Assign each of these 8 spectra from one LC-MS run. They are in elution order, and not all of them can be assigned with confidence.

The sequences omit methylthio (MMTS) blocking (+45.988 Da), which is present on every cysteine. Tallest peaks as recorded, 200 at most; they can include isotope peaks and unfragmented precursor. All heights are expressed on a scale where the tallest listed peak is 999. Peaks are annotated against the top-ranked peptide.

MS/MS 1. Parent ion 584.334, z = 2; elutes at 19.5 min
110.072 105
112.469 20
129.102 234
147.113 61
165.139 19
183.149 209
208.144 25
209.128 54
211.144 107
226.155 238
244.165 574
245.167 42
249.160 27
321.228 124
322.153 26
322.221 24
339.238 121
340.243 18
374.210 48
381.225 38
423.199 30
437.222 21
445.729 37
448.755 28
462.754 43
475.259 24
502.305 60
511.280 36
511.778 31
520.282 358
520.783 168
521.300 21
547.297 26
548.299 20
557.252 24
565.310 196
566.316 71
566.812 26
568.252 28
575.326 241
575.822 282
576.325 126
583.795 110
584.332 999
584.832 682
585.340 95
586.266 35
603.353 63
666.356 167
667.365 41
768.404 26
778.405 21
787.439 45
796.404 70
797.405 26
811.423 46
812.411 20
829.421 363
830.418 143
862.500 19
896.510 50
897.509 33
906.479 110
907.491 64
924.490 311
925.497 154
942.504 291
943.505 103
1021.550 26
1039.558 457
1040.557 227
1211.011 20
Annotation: 110.072 imm. H, 129.102 y1-H2O, 147.113 y1, 183.149 internal PI-CO, 208.144 b2-H2O, 209.128 b2-NH3, 211.144 internal PI, 226.155 b2, 244.165 y2, 245.167 y2 13C, 321.228 b3-H2O, 322.153 internal PSH, 339.238 b3, 340.243 b3 13C, 374.210 internal PIY, 381.225 y3, 423.199 internal TPSH, 462.754 b8²⁺, 475.259 internal PIYT, 502.305 b4, 511.280 b9²⁺, 511.778 b9²⁺ 13C, 520.282 y9²⁺, 520.783 y9²⁺ 13C, 547.297 y5-H2O, 565.310 y5, 566.316 y5 13C, 575.326 prec-H2O²⁺, 575.822 prec-NH3²⁺, 576.325 prec-NH3²⁺ 13C, 584.332 prec²⁺, 584.832 prec²⁺ 13C, 603.353 b5, 666.356 y6, 667.365 y6 13C, 787.439 b7, 811.423 y7-H2O, 829.421 y7, 830.418 y7 13C, 906.479 b8-H2O, 924.490 b8, 925.497 b8 13C, 942.504 y8, 943.505 y8 13C, 1021.550 b9, 1039.558 y9, 1040.557 y9 13C
Possible identities:
1. KPIYTPSHPK - secure, 99%

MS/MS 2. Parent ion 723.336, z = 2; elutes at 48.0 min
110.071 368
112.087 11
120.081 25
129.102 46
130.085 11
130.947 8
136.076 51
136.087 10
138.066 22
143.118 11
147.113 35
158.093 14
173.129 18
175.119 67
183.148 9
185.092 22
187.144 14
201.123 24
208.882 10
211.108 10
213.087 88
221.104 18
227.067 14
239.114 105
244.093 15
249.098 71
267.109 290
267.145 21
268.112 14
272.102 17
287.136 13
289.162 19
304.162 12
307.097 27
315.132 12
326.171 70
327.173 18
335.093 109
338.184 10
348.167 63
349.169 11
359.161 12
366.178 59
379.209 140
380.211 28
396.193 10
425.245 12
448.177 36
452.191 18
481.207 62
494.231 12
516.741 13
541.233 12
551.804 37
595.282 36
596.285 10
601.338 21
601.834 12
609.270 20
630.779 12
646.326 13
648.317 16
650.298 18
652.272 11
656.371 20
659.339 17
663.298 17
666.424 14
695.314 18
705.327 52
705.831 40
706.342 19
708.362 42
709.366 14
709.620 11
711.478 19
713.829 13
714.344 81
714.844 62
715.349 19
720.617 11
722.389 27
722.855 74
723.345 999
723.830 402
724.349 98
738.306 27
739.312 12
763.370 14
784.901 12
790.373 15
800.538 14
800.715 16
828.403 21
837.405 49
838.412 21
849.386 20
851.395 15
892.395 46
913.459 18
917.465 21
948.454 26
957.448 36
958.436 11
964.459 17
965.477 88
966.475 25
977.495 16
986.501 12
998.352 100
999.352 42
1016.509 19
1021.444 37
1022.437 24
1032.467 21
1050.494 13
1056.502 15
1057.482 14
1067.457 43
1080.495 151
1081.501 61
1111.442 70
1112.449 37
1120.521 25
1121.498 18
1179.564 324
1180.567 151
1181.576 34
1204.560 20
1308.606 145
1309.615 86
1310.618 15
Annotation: 110.071 imm. H, 112.087 imm. R-NH3, 120.081 imm. F, 158.093 y1-NH3, 175.119 y1, 239.114 a2, 244.093 internal DQ, 249.098 b2-H2O, 267.109 b2, 268.112 b2 13C, 338.184 a3, 348.167 b3-H2O, 349.169 b3-H2O 13C, 366.178 b3, 379.209 y3, 380.211 y3 13C, 481.207 b4, 494.231 y4, 595.282 y5, 596.285 y5 13C, 609.270 b5, 708.362 y6, 709.366 y6 13C, 714.344 prec-H2O²⁺, 714.844 prec-H2O²⁺ 13C, 715.349 prec-H2O²⁺ 13C2, 738.306 b6, 739.312 b6 13C, 837.405 y7, 838.412 y7 13C, 851.395 b7, 948.454 y8-NH3, 965.477 y8, 966.475 y8 13C, 1067.457 b9, 1080.495 y9, 1081.501 y9 13C, 1179.564 y10, 1180.567 y10 13C, 1181.576 y10 13C2, 1308.606 y11, 1309.615 y11 13C, 1310.618 y11 13C2
Possible identities:
1. HEVDQELTDGFR - secure, 99%

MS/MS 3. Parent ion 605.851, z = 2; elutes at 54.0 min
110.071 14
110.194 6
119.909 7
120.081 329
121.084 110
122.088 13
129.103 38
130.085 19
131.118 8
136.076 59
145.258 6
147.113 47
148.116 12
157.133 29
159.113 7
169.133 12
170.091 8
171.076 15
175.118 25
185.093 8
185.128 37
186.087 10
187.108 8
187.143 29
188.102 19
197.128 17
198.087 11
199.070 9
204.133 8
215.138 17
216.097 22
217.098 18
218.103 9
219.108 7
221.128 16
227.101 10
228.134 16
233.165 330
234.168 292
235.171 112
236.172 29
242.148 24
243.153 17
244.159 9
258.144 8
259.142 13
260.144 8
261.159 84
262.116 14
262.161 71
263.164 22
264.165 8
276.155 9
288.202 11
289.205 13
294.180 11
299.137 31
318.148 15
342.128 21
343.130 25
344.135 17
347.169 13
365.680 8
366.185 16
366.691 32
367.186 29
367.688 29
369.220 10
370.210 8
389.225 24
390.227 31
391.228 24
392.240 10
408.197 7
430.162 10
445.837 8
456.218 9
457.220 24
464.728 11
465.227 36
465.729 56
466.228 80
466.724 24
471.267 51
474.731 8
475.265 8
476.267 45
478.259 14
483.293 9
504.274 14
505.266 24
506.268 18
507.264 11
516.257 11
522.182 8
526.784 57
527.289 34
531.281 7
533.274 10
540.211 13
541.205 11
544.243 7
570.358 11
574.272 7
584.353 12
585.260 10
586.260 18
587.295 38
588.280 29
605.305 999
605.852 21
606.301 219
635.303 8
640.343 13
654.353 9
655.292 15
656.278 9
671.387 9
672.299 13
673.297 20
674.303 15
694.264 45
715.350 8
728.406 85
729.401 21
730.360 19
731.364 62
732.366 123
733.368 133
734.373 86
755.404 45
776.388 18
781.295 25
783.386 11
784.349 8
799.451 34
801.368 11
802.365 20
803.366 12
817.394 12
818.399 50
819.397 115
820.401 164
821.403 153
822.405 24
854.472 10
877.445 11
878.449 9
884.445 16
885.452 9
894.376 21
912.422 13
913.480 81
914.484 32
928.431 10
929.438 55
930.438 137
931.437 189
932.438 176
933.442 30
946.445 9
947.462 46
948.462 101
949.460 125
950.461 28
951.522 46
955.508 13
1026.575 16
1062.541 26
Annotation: 157.133 a2, 175.118 y1, 185.128 b2, 471.267 y4, 483.293 b5, 505.266 y10-NH3²⁺, 584.353 y5, 605.852 prec²⁺, 654.353 y6-NH3, 671.387 y6, 728.406 y7, 799.451 y8, 913.480 y9, 914.484 y9 13C, 1026.575 y10
Possible identities:
1. ALINAGSIPAQR - probable, 90%
Likely co-fragmented peptide: LGM[Oxidation]LSPDGTCR (2+), giving 318.148 b3, 694.264 y6, 781.295 y7, 894.376 y8

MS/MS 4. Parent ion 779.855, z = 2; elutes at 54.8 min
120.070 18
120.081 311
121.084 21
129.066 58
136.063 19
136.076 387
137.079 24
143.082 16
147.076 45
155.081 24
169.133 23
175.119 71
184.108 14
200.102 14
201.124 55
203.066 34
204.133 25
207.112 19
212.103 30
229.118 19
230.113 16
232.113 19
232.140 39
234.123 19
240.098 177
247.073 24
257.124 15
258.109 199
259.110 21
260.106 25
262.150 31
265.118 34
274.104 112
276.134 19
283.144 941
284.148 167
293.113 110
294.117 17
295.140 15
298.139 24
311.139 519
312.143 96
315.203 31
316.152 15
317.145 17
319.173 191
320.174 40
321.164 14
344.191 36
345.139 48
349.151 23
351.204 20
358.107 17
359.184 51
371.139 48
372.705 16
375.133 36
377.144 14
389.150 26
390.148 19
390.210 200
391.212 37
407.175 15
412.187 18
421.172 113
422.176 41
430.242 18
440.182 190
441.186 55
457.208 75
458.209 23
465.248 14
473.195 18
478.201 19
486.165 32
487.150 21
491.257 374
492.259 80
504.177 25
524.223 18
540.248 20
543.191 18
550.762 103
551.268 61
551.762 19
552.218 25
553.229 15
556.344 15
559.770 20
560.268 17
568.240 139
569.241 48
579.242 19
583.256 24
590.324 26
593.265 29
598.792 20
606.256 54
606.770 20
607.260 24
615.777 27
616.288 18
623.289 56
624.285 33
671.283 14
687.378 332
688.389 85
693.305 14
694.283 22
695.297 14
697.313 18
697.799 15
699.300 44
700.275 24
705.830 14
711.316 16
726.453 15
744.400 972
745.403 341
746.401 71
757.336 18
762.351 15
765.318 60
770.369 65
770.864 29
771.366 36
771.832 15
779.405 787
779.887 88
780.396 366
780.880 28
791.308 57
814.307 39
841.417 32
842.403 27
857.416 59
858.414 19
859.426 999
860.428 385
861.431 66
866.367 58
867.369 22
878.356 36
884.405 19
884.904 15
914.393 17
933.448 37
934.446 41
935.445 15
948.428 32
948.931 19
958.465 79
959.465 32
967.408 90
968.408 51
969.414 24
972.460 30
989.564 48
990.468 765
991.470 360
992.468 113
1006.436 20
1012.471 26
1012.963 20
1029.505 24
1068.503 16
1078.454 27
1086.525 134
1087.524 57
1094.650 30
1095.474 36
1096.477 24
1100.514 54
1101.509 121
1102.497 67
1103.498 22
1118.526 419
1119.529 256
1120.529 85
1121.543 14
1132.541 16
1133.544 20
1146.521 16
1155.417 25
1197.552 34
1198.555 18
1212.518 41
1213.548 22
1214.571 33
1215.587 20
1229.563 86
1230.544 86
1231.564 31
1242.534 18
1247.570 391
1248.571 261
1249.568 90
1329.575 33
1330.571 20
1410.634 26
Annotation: 120.081 imm. F, 121.084 imm. F 13C, 203.066 b2, 204.133 y2, 274.104 b3, 317.145 a4, 345.139 b4, 351.204 y3, 465.248 y4, 473.195 b5, 583.256 b7-H2O, 598.792 y12-H2O²⁺, 770.369 y7, 771.366 y7 13C, 857.416 y8, 858.414 y8 13C, 958.465 y9, 959.465 y9 13C, 1012.471 y10-NH3, 1029.505 y10, 1068.503 y11-H2O, 1086.525 y11, 1087.524 y11 13C, 1197.552 y12-NH3, 1198.555 y12-NH3 13C, 1214.571 y12
Possible identities:
1. SDAAQGATSASFNFGK - probable, 90%

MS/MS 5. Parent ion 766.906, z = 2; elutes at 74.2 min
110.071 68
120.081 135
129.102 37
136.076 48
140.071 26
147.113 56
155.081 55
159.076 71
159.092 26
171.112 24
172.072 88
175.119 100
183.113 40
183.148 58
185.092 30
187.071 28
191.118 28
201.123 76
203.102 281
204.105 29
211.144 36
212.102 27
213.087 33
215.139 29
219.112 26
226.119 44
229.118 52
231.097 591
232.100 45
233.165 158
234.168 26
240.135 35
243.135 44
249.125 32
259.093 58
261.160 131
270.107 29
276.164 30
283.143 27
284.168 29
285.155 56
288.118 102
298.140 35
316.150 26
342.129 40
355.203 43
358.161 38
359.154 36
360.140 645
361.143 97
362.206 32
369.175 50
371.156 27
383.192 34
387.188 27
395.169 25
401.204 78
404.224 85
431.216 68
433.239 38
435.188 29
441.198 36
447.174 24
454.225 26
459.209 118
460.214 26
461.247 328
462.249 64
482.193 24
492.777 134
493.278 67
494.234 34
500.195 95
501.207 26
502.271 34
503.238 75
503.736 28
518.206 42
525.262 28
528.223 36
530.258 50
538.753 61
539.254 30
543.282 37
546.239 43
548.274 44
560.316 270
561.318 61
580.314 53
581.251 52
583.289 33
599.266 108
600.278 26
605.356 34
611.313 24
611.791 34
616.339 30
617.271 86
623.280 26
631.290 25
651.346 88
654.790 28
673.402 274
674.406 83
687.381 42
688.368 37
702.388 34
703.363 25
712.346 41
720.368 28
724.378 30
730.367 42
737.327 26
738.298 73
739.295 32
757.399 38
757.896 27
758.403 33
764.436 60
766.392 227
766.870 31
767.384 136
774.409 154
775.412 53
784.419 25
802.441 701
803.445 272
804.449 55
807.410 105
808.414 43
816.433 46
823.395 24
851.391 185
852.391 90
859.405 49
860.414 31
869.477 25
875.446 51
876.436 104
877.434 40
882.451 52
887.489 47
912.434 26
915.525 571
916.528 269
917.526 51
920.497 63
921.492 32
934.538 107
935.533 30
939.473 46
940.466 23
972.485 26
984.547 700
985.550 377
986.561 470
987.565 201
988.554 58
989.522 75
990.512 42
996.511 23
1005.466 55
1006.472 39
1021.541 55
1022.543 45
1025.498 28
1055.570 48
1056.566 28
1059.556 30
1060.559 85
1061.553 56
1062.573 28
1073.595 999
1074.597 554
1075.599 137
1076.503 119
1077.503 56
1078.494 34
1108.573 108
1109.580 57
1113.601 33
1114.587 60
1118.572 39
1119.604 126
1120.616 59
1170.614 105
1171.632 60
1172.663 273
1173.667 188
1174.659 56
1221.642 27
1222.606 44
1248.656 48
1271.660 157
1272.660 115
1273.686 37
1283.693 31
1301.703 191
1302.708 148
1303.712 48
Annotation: 120.081 imm. F, 129.102 y1-H2O, 147.113 y1, 172.072 b2, 285.155 b3, 433.239 y4, 560.316 y11²⁺, 580.314 y5, 599.266 b6, 651.346 y6, 764.436 y7, 882.451 b9, 934.538 y9, 1062.573 y10, 1119.604 y11, 1120.616 y11 13C, 1248.656 y12
Possible identities:
1. GNLEGQGLIAFGQTK - favoured, 80%
Likely co-fragmented peptide: AADHVEDLPGALSTLSDLHAHK (3+), giving 395.169 b4, 494.234 b5, 623.280 b6, 807.410 y7, 851.391 b8, 920.497 y8, 1005.466 b10, 1021.541 y9, 1076.503 b11, 1108.573 y10

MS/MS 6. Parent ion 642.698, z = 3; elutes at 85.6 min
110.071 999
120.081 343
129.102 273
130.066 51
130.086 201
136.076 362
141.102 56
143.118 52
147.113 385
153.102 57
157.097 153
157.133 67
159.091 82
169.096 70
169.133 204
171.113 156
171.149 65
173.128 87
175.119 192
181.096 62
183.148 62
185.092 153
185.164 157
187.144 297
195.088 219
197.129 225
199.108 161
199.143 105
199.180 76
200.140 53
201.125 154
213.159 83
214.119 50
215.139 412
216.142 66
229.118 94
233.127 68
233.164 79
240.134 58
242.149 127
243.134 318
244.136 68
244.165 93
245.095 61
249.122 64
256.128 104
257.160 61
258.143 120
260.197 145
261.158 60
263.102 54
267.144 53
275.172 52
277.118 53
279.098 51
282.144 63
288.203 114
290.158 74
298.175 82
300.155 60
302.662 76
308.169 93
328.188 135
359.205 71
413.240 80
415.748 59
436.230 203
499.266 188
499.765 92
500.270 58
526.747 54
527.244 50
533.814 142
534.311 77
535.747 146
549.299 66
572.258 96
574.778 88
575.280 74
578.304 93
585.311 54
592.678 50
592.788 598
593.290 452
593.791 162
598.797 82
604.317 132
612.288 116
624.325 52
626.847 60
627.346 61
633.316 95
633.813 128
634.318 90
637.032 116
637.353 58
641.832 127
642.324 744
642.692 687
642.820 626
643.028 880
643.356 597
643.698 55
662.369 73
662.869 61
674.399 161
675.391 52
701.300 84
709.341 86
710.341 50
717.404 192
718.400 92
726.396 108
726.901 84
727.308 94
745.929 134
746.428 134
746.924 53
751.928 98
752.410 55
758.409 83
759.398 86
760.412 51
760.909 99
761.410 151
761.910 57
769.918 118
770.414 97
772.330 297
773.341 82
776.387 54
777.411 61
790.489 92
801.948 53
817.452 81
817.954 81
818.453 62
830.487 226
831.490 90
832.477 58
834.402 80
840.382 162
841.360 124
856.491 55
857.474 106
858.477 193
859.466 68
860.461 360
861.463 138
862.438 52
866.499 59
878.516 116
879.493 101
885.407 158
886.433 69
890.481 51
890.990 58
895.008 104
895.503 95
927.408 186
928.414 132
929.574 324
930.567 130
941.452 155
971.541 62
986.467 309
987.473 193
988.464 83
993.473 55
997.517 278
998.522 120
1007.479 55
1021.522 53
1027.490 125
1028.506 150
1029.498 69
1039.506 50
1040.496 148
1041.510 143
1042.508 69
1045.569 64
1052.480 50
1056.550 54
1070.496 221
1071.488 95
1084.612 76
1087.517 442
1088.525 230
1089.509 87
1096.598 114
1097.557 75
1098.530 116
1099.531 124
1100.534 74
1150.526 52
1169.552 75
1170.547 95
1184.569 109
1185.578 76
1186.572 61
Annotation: 110.071 imm. H, 129.102 y1-H2O, 130.086 y1-NH3, 147.113 y1, 159.091 imm. W, 195.088 b2, 257.160 y2-H2O, 258.143 y2-NH3, 267.144 b5²⁺, 275.172 y2, 290.158 b3-H2O, 302.662 b6²⁺, 308.169 b3, 359.205 b7²⁺, 415.748 b8²⁺, 436.230 b4, 499.266 y8²⁺, 499.765 y8²⁺ 13C, 500.270 y8²⁺ 13C2, 533.814 b10²⁺, 534.311 b10²⁺ 13C, 604.317 b6, 626.847 b11²⁺, 627.346 b11²⁺ 13C, 637.032 prec-NH3³⁺, 642.692 prec³⁺, 643.028 prec³⁺ 13C, 662.369 b12²⁺, 662.869 b12²⁺ 13C, 717.404 b7, 726.396 b13²⁺, 726.901 b13²⁺ 13C, 745.929 y13²⁺, 746.428 y13²⁺ 13C, 746.924 y13²⁺ 13C2, 760.909 b14-H2O²⁺, 761.410 b14-NH3²⁺, 761.910 b14-NH3²⁺ 13C, 769.918 b14²⁺, 770.414 b14²⁺ 13C, 817.452 b15-H2O²⁺, 817.954 b15-H2O²⁺ 13C, 818.453 b15-H2O²⁺ 13C2, 830.487 b8, 831.490 b8 13C, 860.461 y7, 861.463 y7 13C, 866.499 y15²⁺, 890.481 b16²⁺, 890.990 b16²⁺ 13C, 895.008 y16²⁺, 895.503 y16²⁺ 13C, 929.574 b9, 997.517 y8, 998.522 y8 13C, 1096.598 y9
Possible identities:
1. HGLQPALLVHWAQSLQK - secure, 99%
Likely co-fragmented peptide: VPTTLAEYCIK (2+), giving 197.129 b2, 260.197 y2, 298.175 b3, 572.258 y4, 701.300 y5, 986.467 y8, 1087.517 y9, 1184.569 y10

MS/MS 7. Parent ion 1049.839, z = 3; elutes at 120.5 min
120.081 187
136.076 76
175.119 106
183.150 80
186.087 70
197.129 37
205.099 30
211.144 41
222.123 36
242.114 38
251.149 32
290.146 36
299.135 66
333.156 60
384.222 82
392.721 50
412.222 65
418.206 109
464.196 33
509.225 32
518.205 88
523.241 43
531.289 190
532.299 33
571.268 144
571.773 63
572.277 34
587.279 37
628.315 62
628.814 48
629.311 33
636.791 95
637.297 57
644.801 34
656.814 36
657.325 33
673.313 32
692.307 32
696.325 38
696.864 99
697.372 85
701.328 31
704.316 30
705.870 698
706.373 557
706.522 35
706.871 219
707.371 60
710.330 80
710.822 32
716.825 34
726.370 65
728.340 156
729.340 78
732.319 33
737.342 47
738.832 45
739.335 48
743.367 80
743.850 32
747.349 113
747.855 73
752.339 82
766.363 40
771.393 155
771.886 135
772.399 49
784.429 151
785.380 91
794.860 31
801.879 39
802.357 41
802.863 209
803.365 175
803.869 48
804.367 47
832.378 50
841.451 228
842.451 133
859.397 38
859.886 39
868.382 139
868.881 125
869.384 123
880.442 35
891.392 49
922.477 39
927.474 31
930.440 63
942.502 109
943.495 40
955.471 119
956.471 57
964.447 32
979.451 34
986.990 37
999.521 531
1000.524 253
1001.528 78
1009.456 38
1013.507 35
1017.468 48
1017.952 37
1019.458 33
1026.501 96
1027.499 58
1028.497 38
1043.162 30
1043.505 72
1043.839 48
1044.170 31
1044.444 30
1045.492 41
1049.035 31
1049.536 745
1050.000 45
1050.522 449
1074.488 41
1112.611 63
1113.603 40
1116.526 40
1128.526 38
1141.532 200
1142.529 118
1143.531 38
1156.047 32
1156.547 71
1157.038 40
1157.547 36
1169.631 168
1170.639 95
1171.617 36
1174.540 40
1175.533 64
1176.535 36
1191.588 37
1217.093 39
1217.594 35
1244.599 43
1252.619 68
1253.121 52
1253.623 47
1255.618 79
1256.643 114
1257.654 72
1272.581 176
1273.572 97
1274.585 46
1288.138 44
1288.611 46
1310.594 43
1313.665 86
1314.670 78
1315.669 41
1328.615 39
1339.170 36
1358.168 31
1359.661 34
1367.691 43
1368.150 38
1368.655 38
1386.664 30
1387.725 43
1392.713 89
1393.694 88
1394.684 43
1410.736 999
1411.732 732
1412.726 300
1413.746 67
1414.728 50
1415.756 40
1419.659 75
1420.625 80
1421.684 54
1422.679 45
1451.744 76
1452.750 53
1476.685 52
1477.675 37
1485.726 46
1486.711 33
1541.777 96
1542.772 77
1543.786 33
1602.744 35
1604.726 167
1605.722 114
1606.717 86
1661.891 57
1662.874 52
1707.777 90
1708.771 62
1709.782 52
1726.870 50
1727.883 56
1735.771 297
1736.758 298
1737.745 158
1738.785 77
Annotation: 175.119 y1, 644.801 y12²⁺, 716.825 b12²⁺, 752.339 b13²⁺, 801.879 b14²⁺, 891.392 y8, 927.474 b8, 930.440 b16²⁺, 986.990 b17²⁺, 1175.533 b10, 1176.535 b10 13C, 1288.611 y12, 1359.661 y13, 1602.744 b14
Possible identities:
1. LLHSPHQNVCEQAVWALGNIIGDGPQCR - probable, 90%

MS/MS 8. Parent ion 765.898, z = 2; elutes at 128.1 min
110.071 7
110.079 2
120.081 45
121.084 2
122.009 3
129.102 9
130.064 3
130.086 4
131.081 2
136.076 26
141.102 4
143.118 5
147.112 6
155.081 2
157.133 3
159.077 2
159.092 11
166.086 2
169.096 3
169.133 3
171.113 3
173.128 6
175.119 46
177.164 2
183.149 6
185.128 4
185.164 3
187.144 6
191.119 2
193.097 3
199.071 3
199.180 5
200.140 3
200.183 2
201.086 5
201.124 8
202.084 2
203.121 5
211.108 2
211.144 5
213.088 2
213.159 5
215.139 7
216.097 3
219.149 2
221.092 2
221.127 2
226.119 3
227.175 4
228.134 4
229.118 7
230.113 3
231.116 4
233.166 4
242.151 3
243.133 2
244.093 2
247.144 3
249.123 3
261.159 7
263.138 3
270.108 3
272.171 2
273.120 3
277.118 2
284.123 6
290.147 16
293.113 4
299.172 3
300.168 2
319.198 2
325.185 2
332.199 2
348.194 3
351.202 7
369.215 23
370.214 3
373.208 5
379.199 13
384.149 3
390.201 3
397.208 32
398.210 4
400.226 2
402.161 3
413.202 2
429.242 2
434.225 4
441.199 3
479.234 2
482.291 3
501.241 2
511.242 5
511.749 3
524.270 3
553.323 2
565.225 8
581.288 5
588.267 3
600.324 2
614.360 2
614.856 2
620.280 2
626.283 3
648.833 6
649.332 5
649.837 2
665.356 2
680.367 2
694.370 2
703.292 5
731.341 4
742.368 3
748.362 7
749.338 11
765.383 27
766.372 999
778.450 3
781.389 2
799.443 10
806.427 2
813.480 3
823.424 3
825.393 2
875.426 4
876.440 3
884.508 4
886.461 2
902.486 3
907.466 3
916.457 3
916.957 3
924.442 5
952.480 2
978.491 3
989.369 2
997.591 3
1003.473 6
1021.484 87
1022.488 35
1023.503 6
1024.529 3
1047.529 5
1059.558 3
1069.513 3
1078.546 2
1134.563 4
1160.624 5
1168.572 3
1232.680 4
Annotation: 120.081 imm. F, 121.084 imm. F 13C, 129.102 y1-H2O, 130.086 y1-NH3, 147.112 y1, 155.081 a2, 284.123 b3, 319.198 y3, 369.215 a4, 379.199 b4-H2O, 397.208 b4, 398.210 b4 13C, 434.225 y4, 441.199 internal IPDD, 511.242 y9²⁺, 511.749 y9²⁺ 13C, 581.288 y5, 588.267 internal PDDIF, 694.370 y6, 703.292 internal PDDIFD, 924.442 y8, 1003.473 y9-H2O, 1021.484 y9, 1022.488 y9 13C, 1134.563 y10
Possible identities:
1. [Gln->pyro-Glu]-QATLIPDDIFDATK - probable, 90%

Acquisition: This sample is of Rattus norvegicus origin. Sample conditions: strain: BXH6 recombinant inbred; material: liver; genotype: Tuft1 nonsense mutant. Protease: trypsin. Instrument and fragmentation method: Orbitrap Exploris 480, HCD.